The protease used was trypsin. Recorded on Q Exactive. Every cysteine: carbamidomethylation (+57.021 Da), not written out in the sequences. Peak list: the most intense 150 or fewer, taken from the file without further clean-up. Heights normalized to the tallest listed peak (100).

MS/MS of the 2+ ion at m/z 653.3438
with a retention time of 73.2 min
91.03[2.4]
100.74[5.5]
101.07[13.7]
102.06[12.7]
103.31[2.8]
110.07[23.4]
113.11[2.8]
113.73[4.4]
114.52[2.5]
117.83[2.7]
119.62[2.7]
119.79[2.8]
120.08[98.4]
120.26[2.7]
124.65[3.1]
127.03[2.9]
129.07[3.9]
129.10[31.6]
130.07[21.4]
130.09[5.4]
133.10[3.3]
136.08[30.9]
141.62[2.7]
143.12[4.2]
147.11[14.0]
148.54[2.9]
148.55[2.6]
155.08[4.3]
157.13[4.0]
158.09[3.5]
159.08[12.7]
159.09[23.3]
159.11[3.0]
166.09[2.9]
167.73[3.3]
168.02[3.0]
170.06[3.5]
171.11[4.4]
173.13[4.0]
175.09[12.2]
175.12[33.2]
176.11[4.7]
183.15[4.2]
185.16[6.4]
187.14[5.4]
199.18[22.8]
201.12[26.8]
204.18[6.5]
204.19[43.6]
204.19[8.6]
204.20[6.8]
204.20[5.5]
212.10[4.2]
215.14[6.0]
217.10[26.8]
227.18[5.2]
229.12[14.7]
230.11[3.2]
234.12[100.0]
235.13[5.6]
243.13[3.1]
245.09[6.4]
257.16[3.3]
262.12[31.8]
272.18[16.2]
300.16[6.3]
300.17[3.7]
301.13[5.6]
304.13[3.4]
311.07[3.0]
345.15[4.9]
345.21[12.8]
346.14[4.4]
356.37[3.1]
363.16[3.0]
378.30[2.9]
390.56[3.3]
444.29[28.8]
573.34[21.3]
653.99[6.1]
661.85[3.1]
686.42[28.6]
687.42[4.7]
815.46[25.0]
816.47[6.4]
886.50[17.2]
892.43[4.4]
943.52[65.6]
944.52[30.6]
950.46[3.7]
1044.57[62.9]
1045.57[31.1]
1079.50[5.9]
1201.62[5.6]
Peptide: NFTGAEIEGLVR
Confidence in the match: confident, 99%
Competing matches: -
Modifications: none
Share of listed intensity explained: 58%
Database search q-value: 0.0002
Order not shown by the fragments: N1-F2, G9-V11
Labelled peaks:
101.07: internal-GA-CO
102.06: immonium E
120.08: immonium F
129.07: internal-GA
143.12: internal-GL-CO
158.09: y1-NH3+
159.08: internal-TG
171.11: internal-GL
175.12: y1+
212.10: internal-TGA-H2O
215.14: internal-EI-CO
230.11: internal-TGA
234.12: a2+
235.13: a2+ 13C
243.13: internal-EI
245.09: b2-NH3+
257.16: y2-NH3+
262.12: b2+
300.16: internal-IEG
345.15: b3-H2O+
346.14: b3-NH3+
363.16: b3+
444.29: y4+
573.34: y5+
686.42: y6+
687.42: y6+ 13C
815.46: y7+
816.47: y7+ 13C
886.50: y8+
943.52: y9+
944.52: y9+ 13C
1044.57: y10+
1045.57: y10+ 13C